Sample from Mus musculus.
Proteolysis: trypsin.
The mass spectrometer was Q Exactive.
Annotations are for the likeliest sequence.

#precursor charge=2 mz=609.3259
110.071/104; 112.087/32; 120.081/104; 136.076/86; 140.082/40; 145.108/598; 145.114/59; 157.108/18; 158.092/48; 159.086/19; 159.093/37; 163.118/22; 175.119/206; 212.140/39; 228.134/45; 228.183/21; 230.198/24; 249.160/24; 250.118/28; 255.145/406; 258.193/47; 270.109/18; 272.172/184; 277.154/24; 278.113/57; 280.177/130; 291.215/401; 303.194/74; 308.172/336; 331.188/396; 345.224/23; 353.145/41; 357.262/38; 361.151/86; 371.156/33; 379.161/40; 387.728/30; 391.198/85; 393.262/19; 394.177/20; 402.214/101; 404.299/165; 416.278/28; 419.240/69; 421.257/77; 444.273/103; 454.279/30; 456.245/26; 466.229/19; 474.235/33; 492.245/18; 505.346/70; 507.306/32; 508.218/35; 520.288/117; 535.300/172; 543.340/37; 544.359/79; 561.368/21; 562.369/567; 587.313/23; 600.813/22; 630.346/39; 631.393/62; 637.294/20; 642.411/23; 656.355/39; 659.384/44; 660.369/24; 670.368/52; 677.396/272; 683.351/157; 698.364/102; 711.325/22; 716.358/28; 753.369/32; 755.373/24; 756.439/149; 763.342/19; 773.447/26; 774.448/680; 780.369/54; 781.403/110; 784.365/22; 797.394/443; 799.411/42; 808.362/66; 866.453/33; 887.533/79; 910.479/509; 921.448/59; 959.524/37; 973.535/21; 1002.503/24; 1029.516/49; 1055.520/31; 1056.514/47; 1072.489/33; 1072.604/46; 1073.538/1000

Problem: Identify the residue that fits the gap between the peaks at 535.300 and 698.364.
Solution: The gap is 163.064, which matches tyrosine (Y), residue mass 163.063.

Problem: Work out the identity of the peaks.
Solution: 175.119 -> y1; 272.172 -> y2; 419.240 -> y3; 520.288 -> y4; 683.351 -> y5; 797.394 -> y6; 910.479 -> y7; 308.172 -> b1; 421.257 -> b2; 535.300 -> b3; 698.364 -> b4; 799.411 -> b5; 157.108 -> y1-H2O; 158.092 -> y1-NH3; 255.145 -> y2-NH3; 402.214 -> y3-NH3; 780.369 -> y6-NH3; 781.403 -> b5-H2O; 280.177 -> a1; 393.262 -> a2; 507.306 -> a3; 670.368 -> a4; 600.813 -> prec-NH3^2; 361.151 -> int NYT-H2O; 379.161 -> int NYT; 391.198 -> int INY; 492.245 -> int INYT; 112.087 -> imm. R-NH3; 120.081 -> imm. F; 136.076 -> imm. Y; 145.108 -> cleaved tag

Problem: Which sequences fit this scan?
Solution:
#1 [iTRAQ4plex]-YINYTFPR [0.99]

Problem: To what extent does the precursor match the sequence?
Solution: The calculated value is m/z 609.3254, and the resulting error is +0.8 ppm.

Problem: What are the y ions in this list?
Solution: y1, y2, y3, y4, y5, y6 and y7.

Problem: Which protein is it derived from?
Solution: Uncharacterized protein C6orf163 homolog (Gm136, Q3V037), residues 292 to 299.

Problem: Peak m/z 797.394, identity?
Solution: mz=797.394; ion=y6; description=the last 6 residues (NYTFPR), charge 1+